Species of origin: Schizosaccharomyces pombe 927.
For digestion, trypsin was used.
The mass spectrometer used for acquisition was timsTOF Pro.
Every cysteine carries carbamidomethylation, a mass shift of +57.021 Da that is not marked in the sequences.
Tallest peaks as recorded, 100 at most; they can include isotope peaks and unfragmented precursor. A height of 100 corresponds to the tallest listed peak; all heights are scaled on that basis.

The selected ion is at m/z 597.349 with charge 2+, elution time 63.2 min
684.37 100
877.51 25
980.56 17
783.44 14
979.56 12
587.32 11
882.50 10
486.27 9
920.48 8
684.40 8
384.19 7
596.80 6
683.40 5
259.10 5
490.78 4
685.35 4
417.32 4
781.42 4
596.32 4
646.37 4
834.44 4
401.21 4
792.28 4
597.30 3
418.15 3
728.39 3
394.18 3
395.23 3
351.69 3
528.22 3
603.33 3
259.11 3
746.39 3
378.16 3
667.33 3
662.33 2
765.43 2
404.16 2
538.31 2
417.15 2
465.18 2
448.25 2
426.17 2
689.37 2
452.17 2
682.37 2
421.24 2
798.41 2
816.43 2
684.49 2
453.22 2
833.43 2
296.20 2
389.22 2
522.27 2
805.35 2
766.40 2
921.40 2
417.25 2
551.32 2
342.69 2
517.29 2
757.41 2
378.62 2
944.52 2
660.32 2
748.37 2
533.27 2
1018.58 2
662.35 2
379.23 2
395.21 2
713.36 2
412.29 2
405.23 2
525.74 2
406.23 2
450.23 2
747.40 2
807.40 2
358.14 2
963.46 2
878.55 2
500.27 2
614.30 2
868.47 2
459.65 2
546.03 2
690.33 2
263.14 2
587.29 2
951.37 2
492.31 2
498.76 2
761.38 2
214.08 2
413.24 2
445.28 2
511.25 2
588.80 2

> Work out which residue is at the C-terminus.
Arginine (R)

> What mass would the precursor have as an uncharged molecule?
Computed: 1192.683 Da. Method: (m/z − 1.00728) × 2.

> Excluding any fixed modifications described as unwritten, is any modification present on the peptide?
Modifications to report: none.

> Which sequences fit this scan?
TIPVVPSVPER (99%)

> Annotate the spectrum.
296.20: int PVV
342.69: y6 2+
384.19: y3-NH3
401.21: y3
492.31: b5-H2O
500.27: y4
538.31: y10-NH3 2+
587.32: y5
667.33: y6-NH3
684.37: y6
765.43: y7-H2O
766.40: y7-NH3
783.44: y7
882.50: y8
979.56: y9

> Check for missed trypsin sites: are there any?
None were missed.

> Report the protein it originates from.
Probable acyl-CoA desaturase (SPCC1281.06c, O94523), residues 28 to 38.

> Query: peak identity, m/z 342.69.
The signal at m/z 342.69 is annotated y6 2+: the last 6 residues (PSVPER), charge 2+.